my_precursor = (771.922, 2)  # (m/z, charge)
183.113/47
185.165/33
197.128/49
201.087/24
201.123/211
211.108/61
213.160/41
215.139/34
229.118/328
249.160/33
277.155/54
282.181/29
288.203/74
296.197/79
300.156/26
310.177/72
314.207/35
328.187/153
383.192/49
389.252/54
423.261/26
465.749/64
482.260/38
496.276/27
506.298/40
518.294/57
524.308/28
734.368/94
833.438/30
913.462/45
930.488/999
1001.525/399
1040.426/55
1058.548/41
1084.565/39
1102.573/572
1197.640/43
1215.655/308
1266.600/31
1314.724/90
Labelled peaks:
int VL-CO	185.165
int PV	197.128
a2+	201.123
b2-H2O+	211.108
int VL	213.160
int LT	215.139
b2+	229.118
y2+	288.203
int VLT-H2O	296.197
b3-H2O+	310.177
int VLT	314.207
b3+	328.187
y3+	389.252
b4-H2O+	423.261
y8++	465.749
y4+	518.294
b5-H2O+	524.308
y6+	734.368
y7+	833.438
y8-NH3+	913.462
y8+	930.488
y9+	1001.525
y10-H2O+	1084.565
y10+	1102.573
y11-H2O+	1197.640
y11+	1215.655
y12+	1314.724
Candidate peptides:
1) EVVLTAPVSEETIR [high]
Molecular formula: C67H115N17O24
Explained intensity: 89%
From protein: Fumarate hydratase class I (fumA, Q8KE57)
Residues: 310-323
Species: Chlorobaculum tepidum
Precursor neutral mass: 1541.829 Da

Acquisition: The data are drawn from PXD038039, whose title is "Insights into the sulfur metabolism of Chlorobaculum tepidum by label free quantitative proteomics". Sampled organism(s): Chlorobaculum tepidum TLS. Digest: trypsin. Fragmentation: HCD.